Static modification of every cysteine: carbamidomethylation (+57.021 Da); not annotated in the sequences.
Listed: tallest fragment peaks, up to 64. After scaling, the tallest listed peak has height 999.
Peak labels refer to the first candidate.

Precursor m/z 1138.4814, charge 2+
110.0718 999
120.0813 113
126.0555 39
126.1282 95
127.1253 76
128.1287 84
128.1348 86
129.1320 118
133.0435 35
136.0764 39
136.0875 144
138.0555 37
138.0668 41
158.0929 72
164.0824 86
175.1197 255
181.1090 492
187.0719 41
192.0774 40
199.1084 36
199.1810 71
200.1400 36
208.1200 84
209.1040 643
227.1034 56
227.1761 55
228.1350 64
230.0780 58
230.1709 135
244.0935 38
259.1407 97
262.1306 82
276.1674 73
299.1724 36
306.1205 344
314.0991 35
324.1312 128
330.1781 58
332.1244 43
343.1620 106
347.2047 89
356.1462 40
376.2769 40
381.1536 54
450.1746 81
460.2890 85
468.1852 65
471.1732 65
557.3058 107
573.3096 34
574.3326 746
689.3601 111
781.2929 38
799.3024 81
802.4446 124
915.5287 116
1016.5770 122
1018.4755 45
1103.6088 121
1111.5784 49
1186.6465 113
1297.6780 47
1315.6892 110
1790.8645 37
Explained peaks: 110.0718 (immonium H), 120.0813 (immonium F), 158.0929 (y1-NH3), 175.1197 (y1), 181.1090 (a2), 187.0719 (int. AD), 199.1810 (int. IL-CO), 200.1400 (int. NL-CO), 209.1040 (b2), 227.1761 (int. IL), 228.1350 (int. NL), 230.0780 (int. DN), 244.0935 (int. ADG), 259.1407 (y2-NH3), 276.1674 (y2), 299.1724 (int. NLA), 306.1205 (b3-H2O), 324.1312 (b3), 330.1781 (y3-NH3), 343.1620 (int. LDN), 347.2047 (y3), 381.1536 (b4), 450.1746 (b5-H2O), 460.2890 (y4), 468.1852 (b5), 557.3058 (y5-NH3), 574.3326 (y5), 689.3601 (y6), 799.3024 (b8-H3PO4), 802.4446 (y7), 915.5287 (y8), 1016.5770 (y9), 1103.6088 (y10), 1186.6465 (y11-CH4SO), 1315.6892 (y12-CH4SO)
Call: HADGSFS(+79.97)DEM(+15.99)STILDNLATR 0.90; else HADGS(+79.97)FSDEM(+15.99)STILDNLATR 0.05
The fragments leave the site open.
Modified residues: phosphorylation on S7 and oxidation on M10
Elemental formula: C90H143N26O39PS
Share of listed intensity explained: 77%
Bonds covered: 14 of 19
Residues the ladder does not order: H1-A2, F6-M10

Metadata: Taxonomy: Mus musculus. Recorded for this sample: strain: C57BL/6J; material: pancreatic islets.